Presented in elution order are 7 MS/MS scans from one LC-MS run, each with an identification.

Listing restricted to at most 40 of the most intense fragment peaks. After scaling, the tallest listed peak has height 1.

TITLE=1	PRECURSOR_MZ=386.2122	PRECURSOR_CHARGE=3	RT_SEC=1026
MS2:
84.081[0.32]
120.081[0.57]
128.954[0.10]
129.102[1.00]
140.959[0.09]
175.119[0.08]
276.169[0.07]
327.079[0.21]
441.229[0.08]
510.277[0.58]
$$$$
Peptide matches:
1) FKNEKPHTR [99%]
Modified residues: none
Calculated monoisotopic mass: 1155.6149 Da
Backbone bonds with an ion: 4 of 8
Protein's organism: Saccharomyces cerevisiae
Identified fragments: 175.119 [y1] | 510.277 [y4] | 276.169 [b2] | 441.229 [b7++] | 84.081 [imm K-NH3] | 120.081 [imm F]

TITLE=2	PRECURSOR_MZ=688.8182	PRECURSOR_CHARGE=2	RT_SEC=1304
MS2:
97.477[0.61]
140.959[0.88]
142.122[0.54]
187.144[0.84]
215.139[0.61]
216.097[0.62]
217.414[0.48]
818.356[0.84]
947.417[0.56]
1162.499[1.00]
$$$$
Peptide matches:
1) ITNTENENENAK [90%]
Modified residues: none
Calculated monoisotopic mass: 1375.6216 Da
Backbone bonds with an ion: 3 of 11
Protein's organism: Saccharomyces cerevisiae
Identified fragments: 818.356 [y7] | 947.417 [y8] | 1162.499 [y10] | 215.139 [b2] | 187.144 [a2] | 216.097 [int TN]

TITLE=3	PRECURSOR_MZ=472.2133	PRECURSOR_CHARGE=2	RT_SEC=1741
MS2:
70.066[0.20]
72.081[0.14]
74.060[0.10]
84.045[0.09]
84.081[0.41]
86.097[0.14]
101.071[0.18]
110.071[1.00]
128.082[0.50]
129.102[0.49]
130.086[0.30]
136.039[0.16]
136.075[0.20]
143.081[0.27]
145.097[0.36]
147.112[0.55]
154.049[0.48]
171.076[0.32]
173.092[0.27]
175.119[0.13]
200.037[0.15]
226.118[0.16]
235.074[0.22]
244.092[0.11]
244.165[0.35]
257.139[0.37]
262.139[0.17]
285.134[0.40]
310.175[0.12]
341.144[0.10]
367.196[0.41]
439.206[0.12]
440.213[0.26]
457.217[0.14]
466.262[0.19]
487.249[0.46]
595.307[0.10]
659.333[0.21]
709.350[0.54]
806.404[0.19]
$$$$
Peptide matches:
1) SM[Oxidation]NEVGYK [99%]
Modified residues: oxidation on M2
Calculated monoisotopic mass: 942.4117 Da
Backbone bonds with an ion: 6 of 7
Protein's organism: Saccharomyces cerevisiae
Identified fragments: 147.112 [y1] | 310.175 [y2] | 367.196 [y3] | 466.262 [y4] | 595.307 [y5] | 709.350 [y6] | 235.074 [b2] | 129.102 [y1-H2O] | 130.086 [y1-NH3] | 171.076 [b2-CH4SO] | 440.213 [prec-CH4SO++] | 72.081 [imm V] | 84.045 [imm E-H2O] | 84.081 [imm K-NH3] | 136.075 [imm Y]
Likely co-fragmented peptide: HFATPQDK, 2+, precursor 472.24. Ions: 262.139 [y2] | 285.134 [b2] | 457.217 [b4] | 487.249 [y4] | 659.333 [y6] | 806.404 [y7]

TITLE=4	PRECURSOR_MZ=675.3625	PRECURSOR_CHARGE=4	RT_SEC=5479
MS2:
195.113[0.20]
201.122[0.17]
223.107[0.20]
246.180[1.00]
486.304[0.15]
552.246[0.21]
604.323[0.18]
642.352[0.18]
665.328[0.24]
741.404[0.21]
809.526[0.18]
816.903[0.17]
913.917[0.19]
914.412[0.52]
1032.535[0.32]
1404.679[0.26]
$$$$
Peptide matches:
1) KTQKPLIQEVETDGVSNNIKDDVK [90%]
Modified residues: none
Calculated monoisotopic mass: 2697.4185 Da
Backbone bonds with an ion: 7 of 23
Protein's organism: Saccharomyces cerevisiae
Identified fragments: 246.180 [y2] | 604.323 [y5] | 1032.535 [y9] | 1404.679 [y13] | 816.903 [y15++] | 486.304 [b4] | 809.526 [b7]

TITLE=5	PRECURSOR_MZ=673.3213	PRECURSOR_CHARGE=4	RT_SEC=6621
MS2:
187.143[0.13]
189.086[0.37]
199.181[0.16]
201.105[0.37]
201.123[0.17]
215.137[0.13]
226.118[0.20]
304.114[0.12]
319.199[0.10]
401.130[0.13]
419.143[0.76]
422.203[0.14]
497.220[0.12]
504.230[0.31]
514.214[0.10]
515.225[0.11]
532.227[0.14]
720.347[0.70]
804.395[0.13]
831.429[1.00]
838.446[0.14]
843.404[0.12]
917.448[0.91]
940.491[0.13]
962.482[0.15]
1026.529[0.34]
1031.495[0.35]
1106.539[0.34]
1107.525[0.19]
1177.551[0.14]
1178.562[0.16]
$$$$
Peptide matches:
1) STDDIPPMPEGHQLTIDYYEGRR [90%]
Modified residues: none
Calculated monoisotopic mass: 2689.2442 Da
Backbone bonds with an ion: 8 of 22
Protein's organism: Saccharomyces cerevisiae
Identified fragments: 843.404 [y6] | 422.203 [y6++] | 804.395 [y13++] | 917.448 [y15++] | 1031.495 [y17++] | 720.347 [y18+++] | 189.086 [b2] | 304.114 [b3] | 419.143 [b4] | 532.227 [b5] | 401.130 [b4-H2O] | 514.214 [b5-H2O] | 504.230 [a5] | 187.143 [int LT-CO] | 215.137 [int LT]

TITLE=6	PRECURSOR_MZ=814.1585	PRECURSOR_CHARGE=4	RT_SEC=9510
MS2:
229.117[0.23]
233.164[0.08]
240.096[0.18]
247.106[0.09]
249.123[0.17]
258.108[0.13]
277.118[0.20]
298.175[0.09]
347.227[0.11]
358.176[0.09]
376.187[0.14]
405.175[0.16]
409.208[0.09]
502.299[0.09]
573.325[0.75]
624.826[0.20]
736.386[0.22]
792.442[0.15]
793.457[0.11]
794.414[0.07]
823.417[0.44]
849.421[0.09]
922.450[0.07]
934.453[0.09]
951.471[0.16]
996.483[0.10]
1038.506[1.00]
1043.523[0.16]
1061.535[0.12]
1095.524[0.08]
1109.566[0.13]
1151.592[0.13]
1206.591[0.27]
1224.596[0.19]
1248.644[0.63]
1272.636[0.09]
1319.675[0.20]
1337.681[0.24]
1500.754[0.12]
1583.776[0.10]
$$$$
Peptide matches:
1) EVFIFRPGDYIYTFEQPISQSYPESIK [99%]
Modified residues: none
Calculated monoisotopic mass: 3252.6019 Da
Backbone bonds with an ion: 16 of 26
Protein's organism: Saccharomyces cerevisiae
Identified fragments: 347.227 [y3] | 573.325 [y5] | 736.386 [y6] | 823.417 [y7] | 951.471 [y8] | 1038.506 [y9] | 1151.592 [y10] | 1248.644 [y11] | 624.826 [y11++] | 922.450 [y23+++] | 229.117 [b2] | 376.187 [b3] | 792.442 [b6] | 1061.535 [b9] | 1224.596 [b10] | 1337.681 [b11] | 1500.754 [b12] | 934.453 [y8-NH3] | 358.176 [b3-H2O] | 1043.523 [b9-H2O] | 1206.591 [b10-H2O] | 1319.675 [b11-H2O] | 1583.776 [b13-H2O] | 240.096 [int EQ-H2O] | 249.123 [int TF] | 258.108 [int EQ] | 277.118 [int FE] | 298.175 [int PIS] | 405.175 [int FEQ]

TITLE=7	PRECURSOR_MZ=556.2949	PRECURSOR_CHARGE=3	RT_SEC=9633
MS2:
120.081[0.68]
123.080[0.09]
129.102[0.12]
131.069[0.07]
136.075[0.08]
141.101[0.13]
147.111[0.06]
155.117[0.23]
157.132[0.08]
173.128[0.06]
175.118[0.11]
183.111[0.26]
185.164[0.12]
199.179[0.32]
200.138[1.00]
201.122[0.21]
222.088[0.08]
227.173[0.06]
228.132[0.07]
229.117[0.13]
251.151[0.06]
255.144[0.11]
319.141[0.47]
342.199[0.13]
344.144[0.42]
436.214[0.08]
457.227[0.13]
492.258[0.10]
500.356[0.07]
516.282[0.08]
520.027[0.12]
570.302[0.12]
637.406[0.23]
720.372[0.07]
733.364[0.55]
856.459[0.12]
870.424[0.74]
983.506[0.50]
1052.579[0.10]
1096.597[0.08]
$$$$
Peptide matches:
1) NIDDIILHYTFFR [90%]
Modified residues: none
Calculated monoisotopic mass: 1665.8515 Da
Backbone bonds with an ion: 7 of 12
Protein's organism: Saccharomyces cerevisiae
Identified fragments: 175.118 [y1] | 570.302 [y4] | 733.364 [y5] | 870.424 [y6] | 983.506 [y7] | 492.258 [y7++] | 1096.597 [y8] | 720.372 [y11++] | 228.132 [b2] | 200.138 [a2] | 199.179 [int II-CO] | 201.122 [int ID-CO] | 227.173 [int II] | 229.117 [int ID] | 251.151 [int LH] | 342.199 [int DII] | 344.144 [int IDD] | 457.227 [int IDDI] | 120.081 [imm F] | 136.075 [imm Y]

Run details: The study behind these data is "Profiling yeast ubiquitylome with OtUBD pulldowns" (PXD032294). The sample analysed here came from Saccharomyces cerevisiae. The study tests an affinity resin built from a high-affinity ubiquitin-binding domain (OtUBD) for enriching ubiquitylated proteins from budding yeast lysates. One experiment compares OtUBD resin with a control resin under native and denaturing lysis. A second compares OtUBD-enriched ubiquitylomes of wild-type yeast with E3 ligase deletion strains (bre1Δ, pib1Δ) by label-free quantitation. Conditions of this sample: material: whole cell lysate, affinity pulldown eluate; medium: YPD; time: mid-exponential phase. Enzyme: trypsin. What were the spectra measured on? Q Exactive.